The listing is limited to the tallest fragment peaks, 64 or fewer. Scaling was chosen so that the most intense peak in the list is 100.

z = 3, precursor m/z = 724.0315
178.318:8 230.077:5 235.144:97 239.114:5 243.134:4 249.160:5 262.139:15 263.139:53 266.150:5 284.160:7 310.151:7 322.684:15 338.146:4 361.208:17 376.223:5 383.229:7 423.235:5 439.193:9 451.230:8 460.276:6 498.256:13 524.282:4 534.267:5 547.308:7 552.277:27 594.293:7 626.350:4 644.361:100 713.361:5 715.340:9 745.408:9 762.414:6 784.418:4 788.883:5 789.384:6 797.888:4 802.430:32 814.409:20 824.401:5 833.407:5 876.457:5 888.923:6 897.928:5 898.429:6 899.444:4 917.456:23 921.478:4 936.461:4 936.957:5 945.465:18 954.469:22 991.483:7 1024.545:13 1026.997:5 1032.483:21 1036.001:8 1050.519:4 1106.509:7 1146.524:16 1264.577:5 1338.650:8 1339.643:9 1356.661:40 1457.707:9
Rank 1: VYLEAHTPLNDDGTPSVVDK
Match probability: 90%
Modifications: none; Calculated monoisotopic mass: 2169.0590 Da; Error: +6.3 ppm; Matched intensity: 86%; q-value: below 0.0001
Fragment annotation: internal ND (230.077), a2 (235.144), internal HT (239.114), internal LE (243.134), y2 (262.139), b2 (263.139), internal PSV-H2O (266.150), internal PSV (284.160), internal AHT (310.151), y6(2+) (322.684), internal EAH (338.146), y3 (361.208), b3 (376.223), internal PSVV (383.229), internal EAHT (439.193), internal LEAH (451.230), y4 (460.276), internal PSVVD (498.256), y5 (547.308), y6-H2O (626.350), y6 (644.361), b6 (713.361), y7 (745.408), y8-H2O (784.418), y15-H2O(2+) (788.883), y15-H2O(2+) isotope (789.384), y15(2+) (797.888), y8 (802.430), b7 (814.409), y16-H2O(2+) (824.401), y16(2+) (833.407), y17-H2O(2+) (888.923), y17(2+) (897.928), y17(2+) isotope (898.429), y9-H2O (899.444), y9 (917.456), y18-H2O(2+) (945.465), y18(2+) (954.469), b9 (1024.545), y19-H2O(2+) (1026.997), y10 (1032.483), y19(2+) (1036.001), y11 (1146.524), y13-H2O (1338.650), y13-NH3 (1339.643), y13 (1356.661), y14 (1457.707)

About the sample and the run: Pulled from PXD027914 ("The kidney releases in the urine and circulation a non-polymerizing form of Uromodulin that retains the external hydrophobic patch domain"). Peptides were generated by digestion with trypsin. Fragmentation: HCD.